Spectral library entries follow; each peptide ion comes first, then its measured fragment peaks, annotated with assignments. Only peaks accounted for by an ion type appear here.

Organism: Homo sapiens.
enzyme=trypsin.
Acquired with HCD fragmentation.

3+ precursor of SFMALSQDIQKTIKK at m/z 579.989
120.081 36 imm F
129.102 78 y1-H2O
130.086 9 y1-NH3
147.113 15 y1
157.133 10 int AL-CO
173.128 9 int LS-CO
175.090 9 int MA-CO
183.112 6 int LS-H2O
185.128 7 int AL
197.128 4 int TI-H2O
201.123 16 int LS
203.085 12 int MA
207.112 100 a2
215.139 7 int TI
216.098 6 int SQ
235.107 26 b2
242.149 4 int IQ
275.207 11 y2
331.124 7 int SQD
366.148 5 b3
594.848 14 y10^2+
651.397 8 y11^2+
686.914 11 y12^2+
745.492 4 y6
752.428 9 y13^2+
858.575 5 y7
973.607 8 y8
1188.685 9 y10
Posterior probability: 99%

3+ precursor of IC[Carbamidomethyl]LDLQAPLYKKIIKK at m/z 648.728
136.076 100 imm Y
147.113 47 y1
200.103 10 int QA
201.123 30 int LD-CO
229.118 30 int LD
242.149 45 int LQ
242.185 14 int KI
246.126 74 a2
257.196 25 y2-H2O
274.121 84 b2
275.207 30 y2
292.164 11 int YK
313.186 11 int LQA
342.199 12 int LDL
357.175 24 int DLQ
374.206 11 int PLY
389.148 59 int C[Carbamidomethyl]LD
428.212 19 int DLQA
483.364 12 y4-H2O
502.230 20 b4
502.301 14 int PLYK
565.883 27 y9^2+
601.404 12 y10^2+
629.468 11 y5
630.392 16 int PLYKK
656.922 11 y11-NH3^2+
665.432 9 y11^2+
721.972 13 y12^2+
757.557 9 y6
836.026 11 y14^2+
916.039 12 y15^2+
916.544 15 y15^2+ isotope
920.628 13 y7
1130.764 68 y9
1201.798 27 y10
Posterior probability: 99%

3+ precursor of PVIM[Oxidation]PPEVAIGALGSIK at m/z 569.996
102.055 6 imm E
129.103 85 y1-H2O
130.086 34 y1-NH3
147.113 55 y1
169.133 12 a2
197.128 13 b2
242.150 14 int AIG
242.186 6 y2-H2O
260.197 42 y2
310.211 6 b3
324.157 11 int PPE
404.251 23 y4
423.222 13 int PPEV
457.249 43 b4
494.262 15 int PPEVA
517.335 21 y5
554.300 11 b5
588.378 7 y6
645.393 100 y7
758.483 32 y8
780.398 53 b7
879.460 34 b8
950.499 31 b9
Posterior probability: 99%

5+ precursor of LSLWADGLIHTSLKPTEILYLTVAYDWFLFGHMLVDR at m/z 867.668
136.077 45 imm Y
159.093 50 imm W
173.130 40 a2
175.121 21 y1
201.125 44 b2
272.177 11 int LW-CO
290.148 15 y2
296.199 48 b3-H2O
300.173 13 int LW
328.151 14 int PTE
350.137 11 int AYD
389.217 9 y3
441.240 17 int PTEI
472.295 10 a4
500.292 15 b4
502.302 16 y4
554.324 9 int PTEIL
617.826 13 y10^2+
633.343 18 y5
710.871 16 y11^2+
711.371 19 y11^2+ isotope
717.388 9 int PTEILY
768.382 21 y12^2+
770.401 19 y6
827.426 60 y7
849.916 64 y13^2+
885.436 100 y14^2+
932.019 10 b17^2+
934.971 37 y15^2+
935.469 49 y15^2+ isotope
974.494 62 y8
985.492 86 y16^2+
988.565 17 b18^2+
1042.034 34 y17^2+
1045.096 27 b19^2+
1045.600 39 b19^2+ isotope
1087.578 44 y9
1123.568 38 y18^2+
1126.628 25 b20^2+
1224.702 16 b22-H2O^2+
1234.650 28 y10
1236.647 10 y20^2+
1407.776 13 b13
1420.738 15 y11
Posterior probability: 99%